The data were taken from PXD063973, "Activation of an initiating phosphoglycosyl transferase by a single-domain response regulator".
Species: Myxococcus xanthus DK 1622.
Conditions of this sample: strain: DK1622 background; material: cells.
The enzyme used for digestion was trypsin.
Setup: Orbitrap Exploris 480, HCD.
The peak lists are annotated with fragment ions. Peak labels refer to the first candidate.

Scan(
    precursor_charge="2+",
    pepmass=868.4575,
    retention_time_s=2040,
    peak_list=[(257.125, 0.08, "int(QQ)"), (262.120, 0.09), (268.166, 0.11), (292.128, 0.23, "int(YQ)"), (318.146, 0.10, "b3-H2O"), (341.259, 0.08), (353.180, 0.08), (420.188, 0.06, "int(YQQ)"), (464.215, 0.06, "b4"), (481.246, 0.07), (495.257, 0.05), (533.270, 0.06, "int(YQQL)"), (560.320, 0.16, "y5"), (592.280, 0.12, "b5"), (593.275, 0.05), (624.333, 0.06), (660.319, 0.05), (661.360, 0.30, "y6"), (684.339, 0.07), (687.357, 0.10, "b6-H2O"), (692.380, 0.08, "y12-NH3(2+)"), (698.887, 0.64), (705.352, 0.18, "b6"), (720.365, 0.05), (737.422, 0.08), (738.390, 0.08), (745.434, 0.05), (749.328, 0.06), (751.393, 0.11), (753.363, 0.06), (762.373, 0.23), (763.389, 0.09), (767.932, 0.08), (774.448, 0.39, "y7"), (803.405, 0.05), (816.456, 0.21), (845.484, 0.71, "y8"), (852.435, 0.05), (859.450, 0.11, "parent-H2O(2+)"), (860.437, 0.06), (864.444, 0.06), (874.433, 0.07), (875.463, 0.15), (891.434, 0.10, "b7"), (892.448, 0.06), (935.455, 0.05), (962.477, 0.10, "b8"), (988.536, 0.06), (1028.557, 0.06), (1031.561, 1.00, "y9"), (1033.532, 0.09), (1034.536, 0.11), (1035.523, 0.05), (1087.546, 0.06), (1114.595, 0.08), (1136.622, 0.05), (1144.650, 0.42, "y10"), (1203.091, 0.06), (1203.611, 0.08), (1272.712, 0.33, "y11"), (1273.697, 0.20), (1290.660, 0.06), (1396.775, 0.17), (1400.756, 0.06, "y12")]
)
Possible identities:
#1 ATYQQLWALTSQVAR [near certain]
Calculated monoisotopic mass: 1734.9053 Da
Bonds covered: 8 of 14
From protein: AMP-binding enzyme (MXAN_1573, Q1DBZ8)
Protein positions: 52-66
Protein's organism: Myxococcus xanthus
Neutral mass: 1734.900 Da
Order not fixed by the main ion series: A1-Y3, S11-R15